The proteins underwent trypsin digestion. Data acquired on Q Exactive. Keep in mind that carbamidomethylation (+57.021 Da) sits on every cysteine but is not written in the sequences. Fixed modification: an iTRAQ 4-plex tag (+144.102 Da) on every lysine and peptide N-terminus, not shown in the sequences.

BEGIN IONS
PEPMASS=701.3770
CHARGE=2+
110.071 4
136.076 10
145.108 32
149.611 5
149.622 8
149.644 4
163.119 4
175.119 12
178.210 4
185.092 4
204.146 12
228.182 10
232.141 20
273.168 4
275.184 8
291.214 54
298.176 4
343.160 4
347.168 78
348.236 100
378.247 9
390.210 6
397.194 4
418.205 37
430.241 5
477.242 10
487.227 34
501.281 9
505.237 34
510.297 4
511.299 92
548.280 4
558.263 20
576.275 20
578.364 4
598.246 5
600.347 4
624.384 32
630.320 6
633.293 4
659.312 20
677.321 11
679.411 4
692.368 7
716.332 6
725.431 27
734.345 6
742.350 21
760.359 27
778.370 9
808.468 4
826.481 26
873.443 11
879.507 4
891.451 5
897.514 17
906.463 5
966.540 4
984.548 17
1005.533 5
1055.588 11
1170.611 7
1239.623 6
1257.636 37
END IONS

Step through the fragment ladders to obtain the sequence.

The precursor m/z of 701.3770 at charge 2+ translates to a neutral mass of 1400.739 Da.

y series, reading in from the C-terminus, initial value water plus a proton (19.018):
y1 291.214: +272.196 = K(+144.10)
y2 348.236: +57.022 = G
y3 511.299: +163.063 = Y
y4 624.384: +113.085 = L/I
y5 725.431: +101.047 = T
y6 826.481: +101.050 = T
y7 897.514: +71.033 = A
y8 984.548: +87.034 = S
y9 1055.588: +71.040 = A
y10 1170.611: +115.023 = D
Gap between the last y ion and the whole peptide (MH+): 231.14 = S with the terminal +144.10

b series, reading in from the N-terminus, initial value a proton (1.007):
b1 232.141: +231.134 = S with the terminal +144.10
b2 347.168: +115.027 = D
b3 418.205: +71.037 = A
b4 505.237: +87.032 = S
b5 576.275: +71.038 = A
b6 677.321: +101.046 = T
b7 778.370: +101.049 = T
b8 891.451: +113.081 = L/I
The gap from the last b ion to the whole peptide (MH+, less water) is 492.29, which corresponds to a gap, not read here

The matched sequence, SDASATTLYGK, has a theoretical mass of 1400.739 Da. Telling L from I takes more than these masses.

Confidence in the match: high, 99%
Interpreted peaks:
136.076 → imm Y
145.108 → whole tag
204.146 → a1
232.141 → b1
291.214 → y1
347.168 → b2
348.236 → y2
390.210 → a3
418.205 → b3
477.242 → a4
487.227 → b4-H2O
505.237 → b4
511.299 → y3
548.280 → a5
558.263 → b5-H2O
576.275 → b5
624.384 → y4
659.312 → b6-H2O
677.321 → b6
692.368 → p-H2O²⁺
725.431 → y5
760.359 → b7-H2O
778.370 → b7
808.468 → y6-H2O
826.481 → y6
873.443 → b8-H2O
879.507 → y7-H2O
891.451 → b8
897.514 → y7
966.540 → y8-H2O
984.548 → y8
1055.588 → y9
1170.611 → y10